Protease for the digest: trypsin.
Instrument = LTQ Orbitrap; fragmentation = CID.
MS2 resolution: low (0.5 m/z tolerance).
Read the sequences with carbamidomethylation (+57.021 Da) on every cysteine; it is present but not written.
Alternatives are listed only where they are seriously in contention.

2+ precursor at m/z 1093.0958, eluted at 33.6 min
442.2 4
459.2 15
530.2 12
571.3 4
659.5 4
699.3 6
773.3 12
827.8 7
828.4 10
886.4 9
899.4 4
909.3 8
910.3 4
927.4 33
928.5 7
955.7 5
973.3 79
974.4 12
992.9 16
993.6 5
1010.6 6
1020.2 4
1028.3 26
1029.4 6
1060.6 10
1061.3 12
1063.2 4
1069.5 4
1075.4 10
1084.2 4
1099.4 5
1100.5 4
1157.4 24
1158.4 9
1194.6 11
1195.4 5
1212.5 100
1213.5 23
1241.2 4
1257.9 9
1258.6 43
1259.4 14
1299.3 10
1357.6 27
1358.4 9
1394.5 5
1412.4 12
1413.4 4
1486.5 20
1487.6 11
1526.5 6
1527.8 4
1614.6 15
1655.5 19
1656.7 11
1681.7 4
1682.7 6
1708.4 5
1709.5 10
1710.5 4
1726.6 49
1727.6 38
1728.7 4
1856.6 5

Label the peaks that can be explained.
459.2 = y4; 530.2 = y5; 773.3 = y7; 886.4 = y8; 973.3 = y9; 1157.4 = y11; 1258.6 = y12; 1357.6 = y13; 1486.5 = y14; 1614.6 = y15; 1856.6 = y17; 992.9 = y18(2+); 571.3 = b5; 699.3 = b6; 828.4 = b7; 927.4 = b8; 1028.3 = b9; 1099.4 = b10; 1212.5 = b11; 1299.3 = b12; 1412.4 = b13; 1526.5 = b14; 1655.5 = b15; 1726.6 = b16; 442.2 = y4-NH3; 1069.5 = y10-NH3; 909.3 = b8-H2O; 1010.6 = b9-H2O; 1194.6 = b11-H2O; 1394.5 = b13-H2O; 899.4 = a8; 1084.2 = precursor-H2O(2+); 928.5 = b8 13C; 974.4 = y9 13C; 1029.4 = b9 13C; 1100.5 = b10 13C; 1158.4 = y11 13C; 1213.5 = b11 13C; 1259.4 = y12 13C; 1358.4 = y13 13C; 1413.4 = b13 13C; 1487.6 = y14 13C; 1656.7 = b15 13C

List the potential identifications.
  LSKELQEVTAISLNEAPTNK, 99%

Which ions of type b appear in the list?
b5, b6, b7, b8, b9, b10, b11, b12, b13, b14, b15 and b16.

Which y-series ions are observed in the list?
y4, y5, y7, y8, y9, y11, y12, y13, y14, y15, y17 and y18.

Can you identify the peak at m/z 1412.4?
m/z 1412.4 is labelled b13, which refers to the first 13 residues (LSKELQEVTAISL), charge 1+.